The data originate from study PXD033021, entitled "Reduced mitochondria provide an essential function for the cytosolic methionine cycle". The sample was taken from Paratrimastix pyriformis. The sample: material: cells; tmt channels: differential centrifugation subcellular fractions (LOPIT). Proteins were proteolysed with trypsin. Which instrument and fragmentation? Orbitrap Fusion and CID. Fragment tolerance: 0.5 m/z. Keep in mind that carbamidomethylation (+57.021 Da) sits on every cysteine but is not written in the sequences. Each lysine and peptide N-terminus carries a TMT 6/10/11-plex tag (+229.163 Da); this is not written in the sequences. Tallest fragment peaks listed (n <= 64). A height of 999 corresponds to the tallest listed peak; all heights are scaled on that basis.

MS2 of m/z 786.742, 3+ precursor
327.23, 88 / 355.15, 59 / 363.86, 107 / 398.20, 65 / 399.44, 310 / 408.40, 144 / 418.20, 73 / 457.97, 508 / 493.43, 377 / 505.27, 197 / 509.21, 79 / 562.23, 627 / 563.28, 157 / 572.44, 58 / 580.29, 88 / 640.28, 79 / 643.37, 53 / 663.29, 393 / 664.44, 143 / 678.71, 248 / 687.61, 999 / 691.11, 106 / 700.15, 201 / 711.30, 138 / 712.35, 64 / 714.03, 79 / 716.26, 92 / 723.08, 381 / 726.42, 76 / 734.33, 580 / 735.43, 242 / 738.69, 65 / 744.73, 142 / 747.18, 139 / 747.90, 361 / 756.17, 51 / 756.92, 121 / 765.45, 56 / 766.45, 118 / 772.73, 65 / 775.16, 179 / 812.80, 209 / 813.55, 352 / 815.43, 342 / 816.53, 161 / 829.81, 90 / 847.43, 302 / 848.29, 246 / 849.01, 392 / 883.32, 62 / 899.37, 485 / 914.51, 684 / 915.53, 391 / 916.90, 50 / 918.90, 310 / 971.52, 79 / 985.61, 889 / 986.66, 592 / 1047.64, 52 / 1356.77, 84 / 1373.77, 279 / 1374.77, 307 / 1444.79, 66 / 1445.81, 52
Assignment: DINATAVAPNDSLIATGSQDR
Estimated probability: 0.99
Formula: C95[13C]4H165N28[15N]O37
Calculated mass: 2357.2026 Da
Bond coverage: 13 of 20
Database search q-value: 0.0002
From protein: U3 small nucleolar RNA-associated protein 13 (PAPYR_5919, A0ABQ8UGI1)
Residues: 573-593
Organism: Paratrimastix pyriformis
Residues the ladder does not order: D1-N3, T5-A6, P9-D11, Q19-R21
Assignments:
408.40,b(6)^2
418.20,y(3)
493.43,b(8)^2
505.27,y(4)
562.23,y(5)
563.28,y(5) isotope
572.44,b(3)
643.37,b(4)
663.29,y(6)
664.44,y(6) isotope
687.61,y(13)^2
691.11,b(12)-H2O^2
700.15,b(12)^2
714.03,y(14)-H2O^2
723.08,y(14)^2
726.42,b(5)-H2O
734.33,y(7)
735.43,y(7) isotope
812.80,b(14)^2
815.43,b(6)
816.53,b(6) isotope
847.43,y(8)
899.37,b(16)^2
914.51,b(7)
915.53,b(7) isotope
985.61,b(8)
986.66,b(8) isotope
1047.64,y(10)
1373.77,y(13)
1444.79,y(14)
1445.81,y(14) isotope